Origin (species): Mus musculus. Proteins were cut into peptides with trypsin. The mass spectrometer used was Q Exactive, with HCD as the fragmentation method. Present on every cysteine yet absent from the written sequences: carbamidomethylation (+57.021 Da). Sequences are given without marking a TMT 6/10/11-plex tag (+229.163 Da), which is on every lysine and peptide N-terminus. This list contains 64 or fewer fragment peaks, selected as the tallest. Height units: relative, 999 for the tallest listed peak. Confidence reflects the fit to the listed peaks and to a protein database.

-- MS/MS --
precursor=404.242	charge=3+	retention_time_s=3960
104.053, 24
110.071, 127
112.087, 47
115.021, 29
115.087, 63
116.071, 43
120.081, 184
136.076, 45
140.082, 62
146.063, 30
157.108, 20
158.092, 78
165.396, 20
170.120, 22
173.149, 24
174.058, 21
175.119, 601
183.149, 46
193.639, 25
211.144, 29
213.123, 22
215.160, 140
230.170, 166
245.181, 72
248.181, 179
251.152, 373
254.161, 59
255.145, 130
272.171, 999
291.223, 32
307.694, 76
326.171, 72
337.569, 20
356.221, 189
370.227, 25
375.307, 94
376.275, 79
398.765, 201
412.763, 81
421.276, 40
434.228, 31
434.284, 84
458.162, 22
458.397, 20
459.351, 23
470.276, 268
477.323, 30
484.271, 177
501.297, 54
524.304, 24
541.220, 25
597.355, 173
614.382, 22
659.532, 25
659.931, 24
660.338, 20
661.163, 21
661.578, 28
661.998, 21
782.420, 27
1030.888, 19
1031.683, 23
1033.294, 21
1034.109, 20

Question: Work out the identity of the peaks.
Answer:
  175.119 y1+ +R
  272.171 y2+ +P
  193.639 b1++ +R
  501.297 b2+ +D
  251.152 b2++
  614.382 b3+ +L
  307.694 b3++
  356.221 b4++ +P
  412.763 b5++ +L
  470.276 b6++ +D
  157.108 y1-H2O+
  158.092 y1-NH3+
  254.161 y2-H2O+
  255.145 y2-NH3+
  484.271 b2-NH3+
  597.355 b3-NH3+
  183.149 internal LP-CO
  211.144 internal LP
  326.171 internal DLP
  112.087 imm. R-NH3
  230.170 cleaved tag

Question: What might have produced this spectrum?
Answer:
1. RDLPLDPR | very high, 99%